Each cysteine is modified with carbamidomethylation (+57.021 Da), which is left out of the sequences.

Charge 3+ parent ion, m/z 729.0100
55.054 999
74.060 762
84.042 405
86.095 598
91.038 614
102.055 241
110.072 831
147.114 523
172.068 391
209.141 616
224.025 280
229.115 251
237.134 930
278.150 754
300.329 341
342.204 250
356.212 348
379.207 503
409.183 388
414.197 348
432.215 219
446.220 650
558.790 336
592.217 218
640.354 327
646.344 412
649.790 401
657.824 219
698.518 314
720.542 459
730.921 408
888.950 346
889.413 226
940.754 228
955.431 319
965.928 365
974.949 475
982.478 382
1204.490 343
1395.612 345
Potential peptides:
- HVGDLGNVTADENGKADVDMK (90%)
PTMs: none
Calculated mass: 2184.0117 Da
Backbone bonds with an ion: 5 of 20
Source protein: Superoxide dismutase [Cu-Zn] (SOD1, P00443)
Protein positions: 81-101
Species: Equus caballus
Measured neutral mass: 2184.008 Da
Peak labels:
- y1, 147.114
- y1++, 74.060
- y2, 278.150
- y8++, 432.215
- y19++, 974.949
- b2, 237.134
- b4, 409.183
- y19-H2O++, 965.928
- a2, 209.141
- immonium L/I, 86.095
- immonium E, 102.055
- immonium H, 110.072

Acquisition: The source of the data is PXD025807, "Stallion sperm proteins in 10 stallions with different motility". The biological source of the sample is Equus caballus. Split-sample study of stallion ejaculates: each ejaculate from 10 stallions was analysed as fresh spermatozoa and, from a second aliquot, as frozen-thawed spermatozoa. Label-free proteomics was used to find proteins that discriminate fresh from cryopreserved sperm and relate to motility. Recorded for this sample: material: spermatozoa; method: reversed-phase UHPLC, positive ESI, Q-TOF, auto MS/MS, label-free. Digest: trypsin. Note that fragmentation was by CID.